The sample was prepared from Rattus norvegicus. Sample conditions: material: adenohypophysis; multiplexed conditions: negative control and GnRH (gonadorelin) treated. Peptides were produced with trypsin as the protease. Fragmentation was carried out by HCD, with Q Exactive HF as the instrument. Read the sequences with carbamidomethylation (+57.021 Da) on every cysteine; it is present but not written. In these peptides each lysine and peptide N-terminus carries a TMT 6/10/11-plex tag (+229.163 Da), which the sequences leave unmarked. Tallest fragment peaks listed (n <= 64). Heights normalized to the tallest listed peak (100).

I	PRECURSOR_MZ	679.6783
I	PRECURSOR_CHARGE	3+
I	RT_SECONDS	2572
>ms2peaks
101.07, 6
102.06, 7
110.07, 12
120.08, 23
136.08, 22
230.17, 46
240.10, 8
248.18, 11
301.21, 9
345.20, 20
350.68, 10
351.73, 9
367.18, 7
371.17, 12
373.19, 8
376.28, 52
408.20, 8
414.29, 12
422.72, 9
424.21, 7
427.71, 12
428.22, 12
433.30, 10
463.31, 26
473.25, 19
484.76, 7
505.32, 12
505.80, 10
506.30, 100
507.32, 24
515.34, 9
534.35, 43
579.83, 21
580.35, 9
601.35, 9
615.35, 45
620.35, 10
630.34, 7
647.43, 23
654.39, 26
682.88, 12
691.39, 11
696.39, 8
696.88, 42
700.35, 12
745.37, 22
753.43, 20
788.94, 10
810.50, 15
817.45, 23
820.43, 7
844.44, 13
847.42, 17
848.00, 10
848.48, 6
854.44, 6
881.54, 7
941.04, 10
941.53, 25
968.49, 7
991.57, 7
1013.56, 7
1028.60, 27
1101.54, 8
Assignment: HMMAFIEQEAN[Deamidated]EK [0.95]
PTMs: deamidation on N11 | Calculated monoisotopic mass: 2036.0113 Da | Precursor mass error: +0.9 ppm | Share of listed intensity explained: 22% | Bond coverage: 7 of 12 | Precursor neutral mass: 2036.013 Da | Order not fixed by the main ion series: H1-A4, I6-Q8
Ions assigned: 376.28 [y1] | 230.17 [tag ion] | 120.08 [immonium F] | 847.42 [b5] | 505.32 [y2] | 110.07 [immonium H] | 700.35 [b4] | 691.39 [y4] | 350.68 [b4^2] | 620.35 [y3] | 102.06 [immonium E] | 820.43 [y5] | 424.21 [b5^2] | 101.07 [immonium Q]